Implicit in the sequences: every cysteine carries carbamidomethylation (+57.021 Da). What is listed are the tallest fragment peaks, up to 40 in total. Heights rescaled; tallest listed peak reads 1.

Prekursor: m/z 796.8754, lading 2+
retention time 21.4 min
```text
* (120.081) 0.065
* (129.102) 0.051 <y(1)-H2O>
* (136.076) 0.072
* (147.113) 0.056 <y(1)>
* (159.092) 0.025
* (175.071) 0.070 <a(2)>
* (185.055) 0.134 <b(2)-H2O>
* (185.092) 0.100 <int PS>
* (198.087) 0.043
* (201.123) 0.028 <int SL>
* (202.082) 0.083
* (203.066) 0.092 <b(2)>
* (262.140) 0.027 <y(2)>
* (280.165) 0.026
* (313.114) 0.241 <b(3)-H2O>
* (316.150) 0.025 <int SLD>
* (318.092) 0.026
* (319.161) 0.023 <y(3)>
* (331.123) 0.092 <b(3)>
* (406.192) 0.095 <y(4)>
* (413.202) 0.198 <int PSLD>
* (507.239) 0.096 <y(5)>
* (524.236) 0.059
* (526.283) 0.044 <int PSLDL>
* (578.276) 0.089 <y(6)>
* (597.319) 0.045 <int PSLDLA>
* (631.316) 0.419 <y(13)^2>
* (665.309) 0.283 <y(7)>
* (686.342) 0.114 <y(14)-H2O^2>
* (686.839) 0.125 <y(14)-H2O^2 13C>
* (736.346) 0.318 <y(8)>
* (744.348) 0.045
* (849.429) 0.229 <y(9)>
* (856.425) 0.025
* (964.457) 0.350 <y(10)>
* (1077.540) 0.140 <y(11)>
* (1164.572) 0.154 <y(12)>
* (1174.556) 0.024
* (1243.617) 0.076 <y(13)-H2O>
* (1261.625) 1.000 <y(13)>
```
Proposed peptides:
#1 DSQPSLDLASATSGDK via the M+1 peak [90%]
Mods: none
Molecular formula: C64H106N18O29
Calculated mass: 1590.7373 Da
Cleavages seen: 14 of 15
From protein: WD repeat-containing protein 44 (WDR44, Q5JSH3)
Protein positions: 299-314
Protein's organism: Homo sapiens
Observed mass: 1591.736 Da (M+1 peak)

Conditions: Sample source (organism): Homo sapiens. Experimental condition: run type: fraction series; strain: MHCC97H; material: cells; health: hepatocellular carcinoma; method: Q Exactive, data-dependent LC-MS/MS; fraction: fraction 21. Fragmentation = HCD.